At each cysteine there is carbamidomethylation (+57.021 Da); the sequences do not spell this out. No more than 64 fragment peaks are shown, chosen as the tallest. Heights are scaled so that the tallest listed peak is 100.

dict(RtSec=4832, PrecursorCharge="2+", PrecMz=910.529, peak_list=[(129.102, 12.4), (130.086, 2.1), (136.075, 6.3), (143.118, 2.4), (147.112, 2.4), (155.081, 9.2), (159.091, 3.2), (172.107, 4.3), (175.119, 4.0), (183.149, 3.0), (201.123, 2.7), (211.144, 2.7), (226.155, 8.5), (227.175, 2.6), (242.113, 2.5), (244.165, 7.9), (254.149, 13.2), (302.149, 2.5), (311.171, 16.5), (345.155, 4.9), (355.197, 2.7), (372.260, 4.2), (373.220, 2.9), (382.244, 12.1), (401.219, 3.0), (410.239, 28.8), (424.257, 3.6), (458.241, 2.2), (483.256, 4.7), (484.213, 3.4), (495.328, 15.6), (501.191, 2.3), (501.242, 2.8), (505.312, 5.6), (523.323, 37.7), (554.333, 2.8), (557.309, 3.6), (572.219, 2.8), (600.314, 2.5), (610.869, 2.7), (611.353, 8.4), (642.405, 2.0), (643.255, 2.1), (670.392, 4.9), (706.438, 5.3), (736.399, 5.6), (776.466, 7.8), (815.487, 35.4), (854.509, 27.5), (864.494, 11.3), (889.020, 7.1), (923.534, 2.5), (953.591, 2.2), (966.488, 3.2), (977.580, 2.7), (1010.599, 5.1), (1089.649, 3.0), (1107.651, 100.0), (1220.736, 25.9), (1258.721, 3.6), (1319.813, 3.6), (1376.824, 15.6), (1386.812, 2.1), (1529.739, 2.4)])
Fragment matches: {"147.112": "y1 +K", "244.165": "y2 +P", "372.260": "y3 +K", "854.509": "y9", "1010.599": "y11 +GV", "1107.651": "y12 +P", "554.333": "y12^2", "1220.736": "y13 +L", "610.869": "y13^2", "1319.813": "y14 +V", "1376.824": "y15 +G", "815.487": "y18^2 +PGV", "345.155": "b3 +[Carbamyl]-FPG", "501.242": "b5 +VG", "600.314": "b6 +V", "129.102": "y1-18", "130.086": "y1-17", "226.155": "y2-18", "1089.649": "y12-18", "155.081": "internal-PG", "183.149": "internal-LP-28", "211.144": "internal-LP", "254.149": "internal-PGV", "311.171": "internal-PGVG", "355.197": "internal-GVPT", "382.244": "internal-GVKP", "410.239": "internal-PGVGV", "483.256": "internal-PTGAGV", "523.323": "internal-PGVGVL"}
Call: [Carbamyl]-FPGVGVLPGVPTGAGVKPK
Posterior probability: 0.99
Other contenders: nothing close
Formula: C85H138N22O22 | Calculated monoisotopic mass: 1819.0356 Da | Matched intensity: 73% | Protein: Elastin (ELN, P15502) | Measured neutral mass: 1819.043 Da | Residues the ladder does not order: P2-G3, G9-V10, P11-V16

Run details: Organism of origin: Homo sapiens. Sample conditions: material: lung tissue; clinical group: lung adenocarcinoma tumor; method: nanoLC-MS/MS, Q Exactive Plus, data-dependent, label-free. Protease for the digest: trypsin. Peptide fragmentation: HCD.